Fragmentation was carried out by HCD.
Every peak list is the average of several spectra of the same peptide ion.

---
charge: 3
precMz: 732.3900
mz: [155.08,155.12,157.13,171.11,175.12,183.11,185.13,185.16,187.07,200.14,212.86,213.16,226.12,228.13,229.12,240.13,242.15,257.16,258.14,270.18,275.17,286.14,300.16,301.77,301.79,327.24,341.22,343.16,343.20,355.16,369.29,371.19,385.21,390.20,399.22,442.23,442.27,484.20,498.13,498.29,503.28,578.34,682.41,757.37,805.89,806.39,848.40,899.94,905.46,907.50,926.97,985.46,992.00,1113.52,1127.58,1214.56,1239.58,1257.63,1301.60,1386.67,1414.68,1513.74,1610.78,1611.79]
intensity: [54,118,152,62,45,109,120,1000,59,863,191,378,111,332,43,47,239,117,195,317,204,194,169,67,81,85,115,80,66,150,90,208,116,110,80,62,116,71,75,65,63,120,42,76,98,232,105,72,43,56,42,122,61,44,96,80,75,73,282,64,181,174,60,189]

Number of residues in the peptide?
Peptide length = 20 residues.

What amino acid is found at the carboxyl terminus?
Lysine (K)

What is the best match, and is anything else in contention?
IVGI(me)DAVVLSTQHSEEIDQK, 99%

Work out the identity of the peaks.
185.16 = a2; 213.16 = b2; 257.16 = y2-H2O; 258.14 = y2-NH3; 270.18 = b3; 275.17 = y2; 286.14 = DAV internal; 300.16 = GI(me)D internal; 371.19 = GI(me)DA internal; 385.21 = DAVV internal; 390.20 = y3; 399.22 = VGI(me)D internal; 503.28 = y4; 682.41 = b7; 757.37 = y13++; 848.40 = y7; 899.94 = y16++; 985.46 = y8; 992.00 = y18++; 1113.52 = y9; 1214.56 = y10; 1301.60 = y11; 1414.68 = y12; 1513.74 = y13

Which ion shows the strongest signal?
Identity of m/z 185.16: a2 - the first 2 residues (IV), charge 1+, minus CO.

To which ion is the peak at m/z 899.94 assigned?
m/z 899.94, ion y16++, the last 16 residues (DAVVLSTQHSEEIDQK), charge 2+.

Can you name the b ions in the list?
b2, b3 and b7.